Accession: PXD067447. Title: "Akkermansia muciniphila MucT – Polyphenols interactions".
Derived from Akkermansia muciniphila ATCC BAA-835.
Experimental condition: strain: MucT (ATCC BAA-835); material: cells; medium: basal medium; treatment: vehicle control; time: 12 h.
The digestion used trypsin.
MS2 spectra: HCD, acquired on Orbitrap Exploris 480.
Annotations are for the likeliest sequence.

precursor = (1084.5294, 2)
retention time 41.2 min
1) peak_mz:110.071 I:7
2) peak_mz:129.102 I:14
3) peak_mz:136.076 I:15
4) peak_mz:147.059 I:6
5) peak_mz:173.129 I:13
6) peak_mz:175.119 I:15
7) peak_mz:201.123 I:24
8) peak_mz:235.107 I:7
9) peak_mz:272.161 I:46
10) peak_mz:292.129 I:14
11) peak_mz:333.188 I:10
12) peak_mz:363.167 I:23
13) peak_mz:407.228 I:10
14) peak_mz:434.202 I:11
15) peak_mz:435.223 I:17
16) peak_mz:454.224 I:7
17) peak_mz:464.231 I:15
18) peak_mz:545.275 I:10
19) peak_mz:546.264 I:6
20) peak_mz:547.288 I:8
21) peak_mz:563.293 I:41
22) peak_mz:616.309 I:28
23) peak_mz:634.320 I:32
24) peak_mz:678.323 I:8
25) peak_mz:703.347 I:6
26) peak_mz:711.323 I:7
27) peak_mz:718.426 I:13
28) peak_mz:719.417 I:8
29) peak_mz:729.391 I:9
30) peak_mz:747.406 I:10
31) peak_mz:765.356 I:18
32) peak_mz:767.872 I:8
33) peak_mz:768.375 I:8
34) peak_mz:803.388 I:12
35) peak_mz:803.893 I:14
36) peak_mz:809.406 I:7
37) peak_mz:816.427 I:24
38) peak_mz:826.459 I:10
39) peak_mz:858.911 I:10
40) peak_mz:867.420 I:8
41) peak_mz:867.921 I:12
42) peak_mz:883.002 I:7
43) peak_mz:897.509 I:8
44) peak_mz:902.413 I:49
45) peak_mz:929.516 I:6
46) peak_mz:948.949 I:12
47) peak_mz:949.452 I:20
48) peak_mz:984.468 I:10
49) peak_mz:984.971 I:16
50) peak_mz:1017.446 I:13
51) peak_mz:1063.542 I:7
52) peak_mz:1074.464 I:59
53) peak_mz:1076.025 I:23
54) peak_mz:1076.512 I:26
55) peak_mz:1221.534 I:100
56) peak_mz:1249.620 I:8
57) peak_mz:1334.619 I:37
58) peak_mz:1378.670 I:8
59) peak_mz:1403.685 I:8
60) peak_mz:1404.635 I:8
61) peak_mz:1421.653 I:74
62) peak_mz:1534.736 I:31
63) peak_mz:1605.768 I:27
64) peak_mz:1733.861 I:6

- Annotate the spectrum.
  110.071 [immonium H], 136.076 [immonium Y], 173.129 [a2], 175.119 [y1], 201.123 [b2], 235.107 [int(AY)], 272.161 [b3], 292.129 [int(YQ)], 333.188 [y3], 363.167 [int(AYQ)], 407.228 [a4], 434.202 [int(AYQA)], 435.223 [b4], 464.231 [y4], 545.275 [b5-H2O], 616.309 [b6-H2O], 634.320 [b6], 678.323 [y6], 711.323 [y13^2+], 729.391 [b7-H2O], 747.406 [b7], 765.356 [y7], 767.872 [y14^2+], 768.375 [y14^2+ M+1], 803.388 [b15^2+], 803.893 [b15^2+ M+1], 816.427 [b8-H2O], 858.911 [y16-NH3^2+], 867.420 [y16^2+], 867.921 [y16^2+ M+1], 902.413 [y8], 929.516 [b9-H2O], 948.949 [y17^2+], 949.452 [y17^2+ M+1], 984.468 [y18^2+], 984.971 [y18^2+ M+1], 1017.446 [y9], 1074.464 [y10], 1076.025 [precursor-NH3^2+], 1221.534 [y11], 1249.620 [b12-NH3], 1334.619 [y12], 1403.685 [b13], 1404.635 [y13-NH3], 1421.653 [y13], 1534.736 [y14], 1605.768 [b15]

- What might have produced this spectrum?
  SLAYQALSIFGDHSDVMSAR
Probability: 99%

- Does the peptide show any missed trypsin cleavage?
  No site was missed.

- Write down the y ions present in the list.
  y1, y3, y4, y6, y7, y8, y9, y10, y11, y12, y13, y14, y16, y17 and y18.

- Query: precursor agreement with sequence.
  A theoretical m/z of 1084.5257 puts the error at +3.4 ppm.

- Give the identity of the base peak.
  At m/z 1221.534: y11, corresponding to the last 11 residues (FGDHSDVMSAR), charge 1+.